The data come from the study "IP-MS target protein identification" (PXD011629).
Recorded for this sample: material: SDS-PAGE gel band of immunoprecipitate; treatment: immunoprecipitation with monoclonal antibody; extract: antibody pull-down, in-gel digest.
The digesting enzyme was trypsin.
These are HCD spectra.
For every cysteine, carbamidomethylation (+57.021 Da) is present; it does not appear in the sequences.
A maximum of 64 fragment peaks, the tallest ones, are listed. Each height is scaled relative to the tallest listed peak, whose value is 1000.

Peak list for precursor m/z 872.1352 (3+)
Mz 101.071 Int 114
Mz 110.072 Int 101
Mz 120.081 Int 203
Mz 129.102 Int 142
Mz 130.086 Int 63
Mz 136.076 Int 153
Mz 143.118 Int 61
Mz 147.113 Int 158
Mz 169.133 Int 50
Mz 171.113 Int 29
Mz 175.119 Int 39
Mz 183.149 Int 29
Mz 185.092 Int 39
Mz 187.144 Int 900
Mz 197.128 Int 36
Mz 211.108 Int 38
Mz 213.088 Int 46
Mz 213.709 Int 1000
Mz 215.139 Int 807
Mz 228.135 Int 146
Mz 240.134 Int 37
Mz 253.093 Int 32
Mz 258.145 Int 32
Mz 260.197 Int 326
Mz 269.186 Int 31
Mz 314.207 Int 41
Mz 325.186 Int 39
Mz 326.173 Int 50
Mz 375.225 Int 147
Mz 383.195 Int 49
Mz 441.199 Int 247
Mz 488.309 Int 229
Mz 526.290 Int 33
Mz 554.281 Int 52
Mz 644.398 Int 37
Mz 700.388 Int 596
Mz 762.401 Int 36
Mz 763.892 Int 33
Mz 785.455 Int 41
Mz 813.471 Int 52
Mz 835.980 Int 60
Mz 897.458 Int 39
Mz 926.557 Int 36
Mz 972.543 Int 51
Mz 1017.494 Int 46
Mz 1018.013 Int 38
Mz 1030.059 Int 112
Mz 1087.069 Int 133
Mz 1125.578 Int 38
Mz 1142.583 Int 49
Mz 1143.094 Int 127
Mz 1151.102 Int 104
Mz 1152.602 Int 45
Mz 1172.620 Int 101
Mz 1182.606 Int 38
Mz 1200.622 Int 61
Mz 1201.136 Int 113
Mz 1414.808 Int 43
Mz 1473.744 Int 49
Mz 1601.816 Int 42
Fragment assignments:
ion	m/z
y(1)	147.113
y(2)	260.197
y(3)	375.225
y(4)	488.309
y(6)	700.388
y(7)	813.471
y(8)	926.557
y(13)^2	785.455
y(14)^2	835.980
y(16)^2	972.543
y(17)^2	1030.059
y(18)^2	1087.069
y(19)^2	1151.102
b(2)	215.139
b(3)	314.207
y(1)-H2O	129.102
y(1)-NH3	130.086
y(19)-NH3^2	1142.583
b(2)-H2O	197.128
a(2)	187.144
int(PD-CO)	185.092
int(PD)	213.088
int(VQ)	228.135
int(PNI)	325.186
int(IPD)	326.173
int(PDID)	441.199
int(PDIDL)	554.281
immonium Q	101.071
immonium Y	136.076
y(19)-NH3^2+i	1143.094
Suggested sequence: TLVQNN[Deamidated]CLTRPNIYLIPDIDLK
Assignment confidence: probable, 85%
Alternative assignments: TLVQN[Deamidated]NCLTRPNIYLIPDIDLK - outside chance, 10%
Positional isomers that this scan does not fully resolve.
Modifications: deamidation on N6; Elemental formula: C116H192N30O36S; Error: +0.1 ppm; Share of listed intensity explained: 67%; Bond coverage: 14 of 21; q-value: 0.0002; Source protein: SWI/SNF complex subunit SMARCC1 (SMARCC1, Q92922); Species: Homo sapiens; Measured neutral mass: 2613.384 Da; Residues the ladder does not order: T1-L2, C7-L8, R10-Y14, P17-D18